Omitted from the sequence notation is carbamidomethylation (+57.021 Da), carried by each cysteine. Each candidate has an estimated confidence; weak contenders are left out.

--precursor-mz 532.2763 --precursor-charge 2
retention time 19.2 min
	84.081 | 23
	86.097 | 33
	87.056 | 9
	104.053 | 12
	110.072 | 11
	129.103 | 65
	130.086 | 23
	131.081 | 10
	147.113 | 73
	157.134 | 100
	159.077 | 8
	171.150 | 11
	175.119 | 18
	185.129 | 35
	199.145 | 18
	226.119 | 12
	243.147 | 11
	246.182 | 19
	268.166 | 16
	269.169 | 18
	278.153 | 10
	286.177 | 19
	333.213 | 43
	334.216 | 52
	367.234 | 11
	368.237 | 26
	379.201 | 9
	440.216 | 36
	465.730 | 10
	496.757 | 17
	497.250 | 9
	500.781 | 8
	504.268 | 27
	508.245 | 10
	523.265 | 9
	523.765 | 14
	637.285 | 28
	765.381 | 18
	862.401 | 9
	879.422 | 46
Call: ALNKEETMK
Probability correct: 0.99
Elemental formula: C44H78N12O16S
Calculated mass: 1062.5379 Da
Mass error: +0.1 ppm
Share of listed intensity explained: 63%
Bond coverage: 8 of 8
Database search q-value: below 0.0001
Annotation: {"a2": 157.134, "y1": 147.113, "y1-H2O": 129.103, "y7": 879.422, "y7 2+": 440.216, "b2": 185.129, "Imm-L/I": 86.097, "y5": 637.285, "Imm-K-NH3": 84.081, "y1-NH3": 130.086, "y6": 765.381, "y8 2+": 496.757, "p-NH3 2+": 523.765, "Imm-M": 104.053, "internal NK": 243.147, "y2": 278.153, "y4": 508.245, "Imm-N": 87.056, "y3": 379.201, "p-H2O 2+": 523.265, "y7-NH3": 862.401}

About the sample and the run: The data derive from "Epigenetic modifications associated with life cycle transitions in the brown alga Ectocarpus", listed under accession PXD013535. This one is from Ectocarpus siliculosus. Sample details: strain: Ec32; material: histones from isolated nuclei; extract: acid-extracted histones, SDS-PAGE gel band, protease digest. Digested with trypsin. Spectra from Q Exactive HF-X, fragmentation method HCD.